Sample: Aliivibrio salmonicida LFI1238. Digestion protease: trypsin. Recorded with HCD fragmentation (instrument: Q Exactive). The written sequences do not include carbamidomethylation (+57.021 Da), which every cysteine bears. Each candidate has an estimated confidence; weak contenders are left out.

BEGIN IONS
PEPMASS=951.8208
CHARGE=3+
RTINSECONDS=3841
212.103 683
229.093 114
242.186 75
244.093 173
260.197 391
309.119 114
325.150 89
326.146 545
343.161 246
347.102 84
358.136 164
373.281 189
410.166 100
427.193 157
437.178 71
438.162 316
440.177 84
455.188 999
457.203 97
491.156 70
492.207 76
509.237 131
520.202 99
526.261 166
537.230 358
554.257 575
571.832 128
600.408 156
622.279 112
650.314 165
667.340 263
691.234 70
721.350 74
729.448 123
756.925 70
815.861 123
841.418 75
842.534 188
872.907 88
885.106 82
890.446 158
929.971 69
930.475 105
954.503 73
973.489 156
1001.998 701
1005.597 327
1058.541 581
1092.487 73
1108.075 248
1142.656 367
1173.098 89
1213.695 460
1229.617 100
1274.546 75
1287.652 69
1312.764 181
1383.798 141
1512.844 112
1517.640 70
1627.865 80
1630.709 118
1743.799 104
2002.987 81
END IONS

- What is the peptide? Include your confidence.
  ALPNNEVIGSCADEAVAHYLENLLLK - high, 99%

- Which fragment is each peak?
  internal PN	212.103
internal NN	229.093
y(2)-H2O	242.186
internal NE	244.093
y(2)	260.197
internal NEV-H2O	325.150
internal PNN	326.146
internal NEV	343.161
internal CAD	347.102
internal NNE	358.136
y(3)	373.281
internal PNNE	455.188
internal NNEV	457.203
internal PNNEV	554.257
y(9)++	571.832
y(5)	600.408
b(6)-NH3	622.279
internal PNNEVI	667.340
b(7)-NH3	721.350
y(6)	729.448
y(13)++	756.925
y(7)	842.534
y(24)+++	890.446
y(16)++	929.971
y(16)++ isotope	930.475
y(17)++	973.489
y(18)++	1001.998
y(8)	1005.597
y(19)++	1058.541
y(20)++	1108.075
y(9)	1142.656
y(10)	1213.695
y(22)++	1229.617
y(11)	1312.764
y(12)	1383.798
y(13)	1512.844
y(14)	1627.865
y(18)	2002.987